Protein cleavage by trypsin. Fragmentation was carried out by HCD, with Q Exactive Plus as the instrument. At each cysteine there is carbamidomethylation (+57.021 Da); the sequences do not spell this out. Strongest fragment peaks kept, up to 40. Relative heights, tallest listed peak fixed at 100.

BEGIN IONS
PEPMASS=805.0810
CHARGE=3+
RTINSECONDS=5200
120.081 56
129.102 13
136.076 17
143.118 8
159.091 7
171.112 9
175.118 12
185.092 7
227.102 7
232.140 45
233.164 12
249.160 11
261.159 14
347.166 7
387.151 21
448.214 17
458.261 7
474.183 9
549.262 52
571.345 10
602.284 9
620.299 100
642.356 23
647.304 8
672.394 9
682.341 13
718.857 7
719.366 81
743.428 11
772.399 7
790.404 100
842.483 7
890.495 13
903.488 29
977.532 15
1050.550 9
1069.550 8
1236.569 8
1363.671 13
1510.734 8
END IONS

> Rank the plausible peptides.
TKEVLTAFSPSSDFLAVATTDGR (98%)

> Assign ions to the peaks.
y1	175.12
y2	232.14
y3	347.17
y4	448.21
y5	549.26
y6	620.30
y7	719.37
y8	790.40
y9	903.49
y10	1050.55
y14^2	718.86
b4	458.26
b5	571.35
b6	672.39
b7	743.43
b8	890.50
b9	977.53
b13	1363.67
b13^2	682.34
b14	1510.73
y6-H2O	602.28
y8-H2O	772.40
internal AV-CO	143.12
internal AV	171.11
internal SP	185.09
internal FL-CO	233.16
internal FL	261.16
internal PSSD	387.15
internal PSSDFL	647.30
imm F	120.08